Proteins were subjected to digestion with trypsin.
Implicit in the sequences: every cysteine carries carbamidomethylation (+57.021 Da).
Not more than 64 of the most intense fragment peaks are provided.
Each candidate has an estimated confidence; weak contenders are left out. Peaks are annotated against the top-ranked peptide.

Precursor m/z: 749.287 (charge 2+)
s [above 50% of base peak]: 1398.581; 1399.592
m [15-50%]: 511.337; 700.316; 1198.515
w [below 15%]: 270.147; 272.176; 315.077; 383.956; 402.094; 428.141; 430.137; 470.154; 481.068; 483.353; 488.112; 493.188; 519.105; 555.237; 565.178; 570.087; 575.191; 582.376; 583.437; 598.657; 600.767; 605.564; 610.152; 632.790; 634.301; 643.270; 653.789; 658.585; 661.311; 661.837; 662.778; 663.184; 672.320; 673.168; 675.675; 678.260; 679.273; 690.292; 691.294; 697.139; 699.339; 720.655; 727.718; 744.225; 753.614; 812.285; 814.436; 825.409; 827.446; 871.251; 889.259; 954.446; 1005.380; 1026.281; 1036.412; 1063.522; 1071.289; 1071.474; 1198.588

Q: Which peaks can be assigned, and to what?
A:
* 1198.515 = b10+
* 511.337 = b5+
* 825.409 = b7+
* 889.259 = y8-H3PO4+
* 662.778 = b12-H3PO4++
* 673.168 = y6+
* 954.446 = b8+
* 582.376 = b6+
* 575.191 = y6-H3PO4+

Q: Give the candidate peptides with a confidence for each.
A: RGIAIAY[+79.9663]EDEGS[+79.9663]G 99%

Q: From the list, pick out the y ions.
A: y6.